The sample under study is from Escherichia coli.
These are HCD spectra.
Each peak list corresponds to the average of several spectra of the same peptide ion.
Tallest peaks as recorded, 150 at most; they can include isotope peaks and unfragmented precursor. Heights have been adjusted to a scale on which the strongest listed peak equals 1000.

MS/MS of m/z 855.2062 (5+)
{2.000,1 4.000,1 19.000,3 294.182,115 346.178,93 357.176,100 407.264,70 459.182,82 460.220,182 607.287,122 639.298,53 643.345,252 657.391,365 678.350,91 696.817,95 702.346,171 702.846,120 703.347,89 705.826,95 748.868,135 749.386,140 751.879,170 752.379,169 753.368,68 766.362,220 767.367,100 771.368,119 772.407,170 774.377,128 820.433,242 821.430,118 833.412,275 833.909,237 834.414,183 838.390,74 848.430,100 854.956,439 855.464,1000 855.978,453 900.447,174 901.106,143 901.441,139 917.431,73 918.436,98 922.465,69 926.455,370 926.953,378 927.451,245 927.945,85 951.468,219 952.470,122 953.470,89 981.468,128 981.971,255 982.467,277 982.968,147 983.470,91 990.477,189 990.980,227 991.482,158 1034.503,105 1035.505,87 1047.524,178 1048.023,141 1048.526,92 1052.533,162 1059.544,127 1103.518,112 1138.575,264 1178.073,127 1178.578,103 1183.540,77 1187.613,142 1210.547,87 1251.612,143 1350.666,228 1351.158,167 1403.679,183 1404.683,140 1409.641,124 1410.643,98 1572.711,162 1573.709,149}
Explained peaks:
y2 +FK 294.182
y3 +L 407.264
y8 1059.544
y9 +Q 1187.613
y11 +SE 1403.679
y11^2+ 702.346
y12^2+ +V 751.879
y13^2+ +Y 833.412
y14^2+ +W 926.455
y15^2+ +Q 990.477
y18^2+ +N(+0.98)FL 1178.073
y19^2+ +F 1251.612
y21^2+ +PT 1350.666
b3 +INE 357.176
b6 +LAH 678.350
b7 +A 749.386
b8 +A 820.433
b9 +M 951.468
b10 +T 1052.533
b13 +NQD 1409.641
b14 +Y 1572.711
y14-18^2+ 917.431
y15-18^2+ 981.468
y15-17^2+ 981.971
b10-18 1034.503
b12-17^2+ 639.298
b13-17^2+ 696.817
internal PTF 346.178
internal TNQD 459.182
y11^2+ iso1 702.846
y11^2+ iso2 703.347
y12^2+ iso1 752.379
b8 iso1 821.430
y13^2+ iso1 833.909
y13^2+ iso2 834.414
y14^2+ iso1 926.953
y14^2+ iso2 927.451
y14^2+ iso3 927.945
b9 iso1 952.470
b9 iso2 953.470
y15-17^2+ iso1 982.467
y15-17^2+ iso2 982.968
y15-17^2+ iso3 983.470
y15^2+ iso1 990.980
y15^2+ iso2 991.482
b10-18 iso1 1035.505
y18^2+ iso1 1178.578
y21^2+ iso1 1351.158
y11 iso1 1404.683
b13 iso1 1410.643
b14 iso1 1573.709
Top hit: INELAHAAMTNQDYPTFN(+0.98)FLQWYVSEQHEEEKLFK (0.99)
Calculated mass: 4270.9946 Da | Explained intensity: 59% | Backbone bonds with an ion: 19 of 34 | Protein: Bacterial non-heme ferritin (ftnA, P0A998) | Protein positions: 101-135 | Taxon: Escherichia coli | Residues whose order the peaks leave open: I1-E3, L4-H6, N11-D13, P15-T16, N18-L20, S25-E26, H28-K32, F34-K35